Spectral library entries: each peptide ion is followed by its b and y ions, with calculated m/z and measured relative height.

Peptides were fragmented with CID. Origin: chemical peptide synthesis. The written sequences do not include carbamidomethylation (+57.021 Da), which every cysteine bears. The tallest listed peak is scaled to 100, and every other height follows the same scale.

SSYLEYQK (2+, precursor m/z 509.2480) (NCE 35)
147.113	4	y1
175.071	23	b2
275.171	4	y2
338.135	24	b3
422.216	61	y6^2+
438.235	29	y3
451.219	26	b4
465.732	5	y7^2+
567.277	64	y4
580.261	16	b5
680.361	82	y5
743.325	5	b6
843.425	100	y6
871.383	22	b7
930.457	3	y7

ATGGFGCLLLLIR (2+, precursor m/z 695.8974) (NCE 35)
230.114	1	b3
287.135	4	b4
288.203	40	y2
401.287	77	y3
434.203	17	b5
450.789	1	y7^2+
479.299	4	y8^2+
491.225	4	b6
514.371	85	y4
552.834	5	y9^2+
581.344	9	y10^2+
609.855	54	y11^2+
627.455	34	y5
651.255	14	b7
660.379	16	y12^2+
740.539	22	y6
764.340	10	b8
877.424	28	b9
900.570	33	y7
957.591	100	y8
990.508	32	b10
1103.592	30	b11
1104.660	32	y9
1161.681	10	y10
1216.676	31	b12
1218.703	14	y11
1319.750	1	y12

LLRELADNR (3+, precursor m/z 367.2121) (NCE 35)
145.085	1	y2^2+
175.119	8	y1
192.142	1	b3^2+
202.598	3	y3^2+
227.175	15	b2
238.117	16	y4^2+
256.663	5	b4^2+
289.162	41	y2
294.659	11	y5^2+
313.205	28	b5^2+
348.724	47	b6^2+
359.180	35	y6^2+
383.277	6	b3
404.189	60	y3
406.237	16	b7^2+
437.230	100	y7^2+
463.259	2	b8^2+
475.226	54	y4
493.773	62	y8^2+
512.319	20	b4
588.310	6	y5
625.403	12	b5
696.440	3	b6
717.353	1	y6

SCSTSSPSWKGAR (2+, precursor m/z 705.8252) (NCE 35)
246.156	1	y2
248.070	10	b2
303.178	14	y3
335.102	5	b3
401.222	4	y7^2+
431.272	13	y4
436.150	2	b4
444.738	2	y8^2+
488.254	3	y9^2+
523.182	2	b5
538.778	17	y10^2+
582.294	32	y11^2+
610.214	3	b6
617.352	7	y5
618.769	3	b12^2+
662.309	12	y12^2+
794.299	1	b8
801.437	100	y7
888.469	45	y8
975.501	33	y9
980.378	2	b9
1076.548	14	y10
1108.473	3	b10
1163.580	27	y11
1165.494	2	b11
1236.531	6	b12

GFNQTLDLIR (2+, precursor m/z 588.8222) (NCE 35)
175.119	10	y1
205.097	5	b2
288.203	26	y2
315.203	1	y5^2+
319.140	7	b3
401.287	20	y3
447.199	15	b4
486.777	100	y8^2+
516.314	69	y4
548.246	23	b5
560.311	3	y9^2+
629.398	58	y5
661.330	26	b6
730.446	74	y6
776.357	12	b7
858.504	27	y7
889.441	20	b8
972.547	19	y8
1002.525	56	b9

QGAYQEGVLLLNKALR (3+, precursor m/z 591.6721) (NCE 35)
175.119	2	y1
180.124	1	y3^2+
186.087	1	b2
244.171	3	y4^2+
257.124	4	b3
288.203	5	y2
301.193	5	y5^2+
357.735	12	y6^2+
359.240	11	y3
414.277	16	y7^2+
420.188	6	b4
470.819	41	y8^2+
487.335	9	y4
520.353	8	y9^2+
548.246	6	b5
548.864	100	y10^2+
601.378	24	y5
613.385	93	y11^2+
677.289	89	b6
677.414	89	y12^2+
714.462	17	y6
734.310	10	b7
743.407	5	b14^2+
758.946	24	y13^2+
794.464	38	y14^2+
822.975	16	y15^2+
827.546	13	y7
833.379	2	b8
940.630	6	y8
946.463	2	b9
1039.699	1	y9
1059.547	1	b10
1096.720	1	y10